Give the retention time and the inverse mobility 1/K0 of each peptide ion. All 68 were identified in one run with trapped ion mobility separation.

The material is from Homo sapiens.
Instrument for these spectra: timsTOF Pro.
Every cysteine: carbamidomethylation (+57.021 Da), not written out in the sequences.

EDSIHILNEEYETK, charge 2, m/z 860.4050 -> 1/K0 1.099, RT 48.3 min
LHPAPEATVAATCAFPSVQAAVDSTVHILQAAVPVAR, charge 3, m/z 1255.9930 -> 1/K0 1.232, RT 105.6 min
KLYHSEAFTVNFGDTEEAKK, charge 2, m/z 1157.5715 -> 1/K0 1.269, RT 42.0 min
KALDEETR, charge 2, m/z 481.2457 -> 1/K0 0.838, RT 1.4 min
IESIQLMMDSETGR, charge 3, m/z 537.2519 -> 1/K0 0.763, RT 80.0 min
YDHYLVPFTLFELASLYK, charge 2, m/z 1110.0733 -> 1/K0 1.260, RT 106.6 min
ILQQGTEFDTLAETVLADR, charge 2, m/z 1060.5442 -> 1/K0 1.222, RT 91.0 min
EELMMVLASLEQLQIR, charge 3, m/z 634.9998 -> 1/K0 0.938, RT 107.2 min
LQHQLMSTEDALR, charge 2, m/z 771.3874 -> 1/K0 1.041, RT 39.1 min
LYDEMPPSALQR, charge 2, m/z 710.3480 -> 1/K0 0.994, RT 50.1 min
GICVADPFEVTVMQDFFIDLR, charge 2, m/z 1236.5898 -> 1/K0 1.324, RT 111.5 min
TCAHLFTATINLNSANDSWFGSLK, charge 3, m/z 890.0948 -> 1/K0 1.019, RT 85.9 min
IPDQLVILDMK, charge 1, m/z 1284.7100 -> 1/K0 0.793, RT 75.8 min
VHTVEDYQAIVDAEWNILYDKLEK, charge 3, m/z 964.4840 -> 1/K0 1.165, RT 96.8 min
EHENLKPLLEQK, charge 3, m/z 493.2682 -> 1/K0 0.821, RT 29.2 min
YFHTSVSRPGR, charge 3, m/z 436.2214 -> 1/K0 0.775, RT 20.6 min
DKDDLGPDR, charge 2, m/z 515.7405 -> 1/K0 0.825, RT 14.1 min
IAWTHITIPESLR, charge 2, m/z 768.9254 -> 1/K0 1.075, RT 67.6 min
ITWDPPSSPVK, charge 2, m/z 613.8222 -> 1/K0 0.910, RT 51.9 min
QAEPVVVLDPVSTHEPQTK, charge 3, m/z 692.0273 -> 1/K0 0.886, RT 51.8 min
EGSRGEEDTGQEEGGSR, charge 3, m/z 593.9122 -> 1/K0 0.827, RT 7.7 min
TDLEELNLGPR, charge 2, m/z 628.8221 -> 1/K0 0.946, RT 55.7 min
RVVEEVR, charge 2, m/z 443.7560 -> 1/K0 0.816, RT 10.1 min
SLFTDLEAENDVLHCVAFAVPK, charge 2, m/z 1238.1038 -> 1/K0 1.306, RT 99.0 min
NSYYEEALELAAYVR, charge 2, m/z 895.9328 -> 1/K0 1.135, RT 91.9 min
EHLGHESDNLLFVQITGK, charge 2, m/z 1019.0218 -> 1/K0 1.209, RT 59.1 min
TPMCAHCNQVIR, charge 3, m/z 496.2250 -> 1/K0 0.821, RT 24.1 min
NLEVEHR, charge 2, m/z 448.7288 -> 1/K0 0.795, RT 9.3 min
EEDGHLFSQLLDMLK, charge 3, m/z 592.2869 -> 1/K0 0.829, RT 99.8 min
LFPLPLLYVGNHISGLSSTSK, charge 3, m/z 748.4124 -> 1/K0 0.909, RT 95.1 min
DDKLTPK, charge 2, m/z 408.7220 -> 1/K0 0.811, RT 3.8 min
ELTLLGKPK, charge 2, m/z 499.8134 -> 1/K0 0.891, RT 35.5 min
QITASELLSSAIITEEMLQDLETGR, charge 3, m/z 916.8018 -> 1/K0 1.013, RT 112.0 min
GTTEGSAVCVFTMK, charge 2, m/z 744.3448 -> 1/K0 1.022, RT 52.9 min
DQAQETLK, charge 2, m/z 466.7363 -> 1/K0 0.833, RT 15.7 min
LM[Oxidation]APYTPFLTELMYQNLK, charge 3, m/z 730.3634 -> 1/K0 0.909, RT 102.0 min
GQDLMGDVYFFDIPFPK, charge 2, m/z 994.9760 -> 1/K0 1.214, RT 105.4 min
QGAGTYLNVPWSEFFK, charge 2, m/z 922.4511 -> 1/K0 1.124, RT 96.6 min
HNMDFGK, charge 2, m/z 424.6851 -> 1/K0 0.806, RT 12.1 min
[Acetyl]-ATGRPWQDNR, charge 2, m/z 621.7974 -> 1/K0 0.934, RT 15.3 min
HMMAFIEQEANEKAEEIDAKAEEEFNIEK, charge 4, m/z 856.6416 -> 1/K0 1.086, RT 81.4 min
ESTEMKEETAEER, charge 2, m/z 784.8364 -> 1/K0 1.002, RT 18.1 min
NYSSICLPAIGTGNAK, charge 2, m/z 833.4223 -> 1/K0 1.069, RT 60.9 min
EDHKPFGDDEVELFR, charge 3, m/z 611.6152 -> 1/K0 0.869, RT 55.3 min
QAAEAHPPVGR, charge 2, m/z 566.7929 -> 1/K0 0.905, RT 16.3 min
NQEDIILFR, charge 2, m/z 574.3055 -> 1/K0 0.917, RT 60.4 min
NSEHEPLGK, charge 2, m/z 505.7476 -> 1/K0 0.841, RT 3.0 min
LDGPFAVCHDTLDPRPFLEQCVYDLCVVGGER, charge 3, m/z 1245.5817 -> 1/K0 1.159, RT 97.8 min
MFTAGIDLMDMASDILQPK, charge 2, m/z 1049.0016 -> 1/K0 1.274, RT 108.6 min
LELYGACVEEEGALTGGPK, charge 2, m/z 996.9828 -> 1/K0 1.189, RT 65.5 min
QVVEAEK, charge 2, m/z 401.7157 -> 1/K0 0.793, RT 5.3 min
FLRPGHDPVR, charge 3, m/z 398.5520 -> 1/K0 0.777, RT 22.5 min
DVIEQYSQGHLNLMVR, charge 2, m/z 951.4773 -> 1/K0 1.174, RT 65.9 min
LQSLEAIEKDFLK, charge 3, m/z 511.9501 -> 1/K0 0.842, RT 75.2 min
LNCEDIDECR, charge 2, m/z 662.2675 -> 1/K0 0.942, RT 30.7 min
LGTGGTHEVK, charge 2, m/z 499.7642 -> 1/K0 0.861, RT 7.2 min
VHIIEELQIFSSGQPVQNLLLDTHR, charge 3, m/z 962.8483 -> 1/K0 1.072, RT 93.1 min
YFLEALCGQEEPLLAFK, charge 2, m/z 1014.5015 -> 1/K0 1.221, RT 96.0 min
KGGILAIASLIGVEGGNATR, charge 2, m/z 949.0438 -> 1/K0 1.173, RT 80.9 min
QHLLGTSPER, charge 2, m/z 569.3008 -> 1/K0 0.885, RT 21.4 min
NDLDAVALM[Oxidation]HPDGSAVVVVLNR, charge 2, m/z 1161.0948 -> 1/K0 1.304, RT 71.1 min
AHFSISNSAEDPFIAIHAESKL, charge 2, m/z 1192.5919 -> 1/K0 1.340, RT 68.7 min
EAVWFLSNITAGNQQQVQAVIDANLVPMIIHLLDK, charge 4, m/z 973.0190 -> 1/K0 1.147, RT 114.3 min
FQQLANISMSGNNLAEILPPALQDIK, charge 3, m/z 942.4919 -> 1/K0 1.037, RT 102.9 min
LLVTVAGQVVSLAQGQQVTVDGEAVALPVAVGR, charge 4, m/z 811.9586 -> 1/K0 1.102, RT 101.7 min
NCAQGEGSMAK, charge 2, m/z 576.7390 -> 1/K0 0.878, RT 6.5 min
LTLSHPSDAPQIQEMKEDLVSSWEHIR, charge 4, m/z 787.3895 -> 1/K0 1.010, RT 77.6 min
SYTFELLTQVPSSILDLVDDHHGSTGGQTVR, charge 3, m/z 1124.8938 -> 1/K0 1.191, RT 103.9 min